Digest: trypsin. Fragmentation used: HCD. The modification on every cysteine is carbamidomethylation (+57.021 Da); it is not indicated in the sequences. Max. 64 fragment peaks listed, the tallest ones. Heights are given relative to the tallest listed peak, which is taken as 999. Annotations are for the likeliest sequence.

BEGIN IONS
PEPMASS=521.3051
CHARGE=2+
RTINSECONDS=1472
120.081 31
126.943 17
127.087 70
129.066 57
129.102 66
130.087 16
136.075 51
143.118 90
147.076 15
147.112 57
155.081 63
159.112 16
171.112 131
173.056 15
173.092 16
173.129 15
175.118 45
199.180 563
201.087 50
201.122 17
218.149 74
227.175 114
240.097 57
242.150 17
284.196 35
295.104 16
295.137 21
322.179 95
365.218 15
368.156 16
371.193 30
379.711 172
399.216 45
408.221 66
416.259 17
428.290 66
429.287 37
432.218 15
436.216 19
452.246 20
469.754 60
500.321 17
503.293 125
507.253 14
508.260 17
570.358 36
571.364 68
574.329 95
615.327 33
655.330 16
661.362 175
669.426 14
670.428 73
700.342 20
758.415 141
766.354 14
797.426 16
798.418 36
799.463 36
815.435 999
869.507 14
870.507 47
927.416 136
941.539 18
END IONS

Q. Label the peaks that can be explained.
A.
815.435  y8
199.180  a2
661.362  y6
379.711  y7²⁺
758.415  y7
503.293  y4
227.175  b2
574.329  y5
322.179  y6-H2O²⁺
127.087  int GP-CO
408.221  y8²⁺
155.081  int GP
175.118  y1
399.216  y8-H2O²⁺
284.196  b3
371.193  y7-NH3²⁺
201.122  int SL
416.259  y3
797.426  y8-H2O
173.129  int SL-CO

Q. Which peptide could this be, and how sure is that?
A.
1) LIGPSASLQR, probability 0.99
Likely co-fragmented peptide: VAAEVAAPLAK (2+, m/z 520.31): y1 147.112, b2 171.112, y2 218.149, b3 242.150, y6 570.358, y7 669.426, y9 869.507